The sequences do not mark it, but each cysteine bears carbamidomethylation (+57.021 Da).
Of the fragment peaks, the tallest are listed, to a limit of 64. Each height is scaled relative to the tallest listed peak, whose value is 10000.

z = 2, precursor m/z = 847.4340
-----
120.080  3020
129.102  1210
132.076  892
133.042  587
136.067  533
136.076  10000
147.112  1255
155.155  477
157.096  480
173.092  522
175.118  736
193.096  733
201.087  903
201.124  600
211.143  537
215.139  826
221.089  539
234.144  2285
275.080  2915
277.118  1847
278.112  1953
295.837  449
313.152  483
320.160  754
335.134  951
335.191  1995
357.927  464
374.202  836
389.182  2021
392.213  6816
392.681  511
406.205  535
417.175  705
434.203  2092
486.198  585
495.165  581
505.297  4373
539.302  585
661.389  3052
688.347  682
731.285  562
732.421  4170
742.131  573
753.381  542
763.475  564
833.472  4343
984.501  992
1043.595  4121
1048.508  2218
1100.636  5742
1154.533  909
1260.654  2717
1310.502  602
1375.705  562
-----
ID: VGYNCGPLTAGVIGTSK
Confidence: 99%
Precursor error: +1.7 ppm
Matched intensity: 71%
Cleavages seen: 12 of 16
Measured neutral mass: 1692.853 Da
Residues the ladder does not order: V1-G2, G6-L8, G11-V12
Peak identities: 147.112 y1, 234.144 y2, 335.191 y3, 392.213 y4, 505.297 y5, 661.389 y7, 732.421 y8, 833.472 y9, 1100.636 y12, 1260.654 y13, 157.096 b2, 320.160 b3, 434.203 b4, 374.202 y4-H2O, 417.175 b4-NH3, 731.285 b7-NH3, 129.102 a2, 406.205 a4, 173.092 internal TA, 193.096 internal GY-CO, 211.143 internal PL, 215.139 internal LT, 221.089 internal GY, 275.080 internal NC, 278.112 internal YN, 335.134 internal GYN, 495.165 internal GYNC, 133.042 imm(C(cam)), 136.076 imm(Y)

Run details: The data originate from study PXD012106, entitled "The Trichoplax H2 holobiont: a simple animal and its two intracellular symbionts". This sample is of Trichoplax sp. H2 origin. Sample conditions: material: whole animals. The protein sample was treated with trypsin for digestion. Spectra were acquired by HCD fragmentation; the instrument was Q Exactive.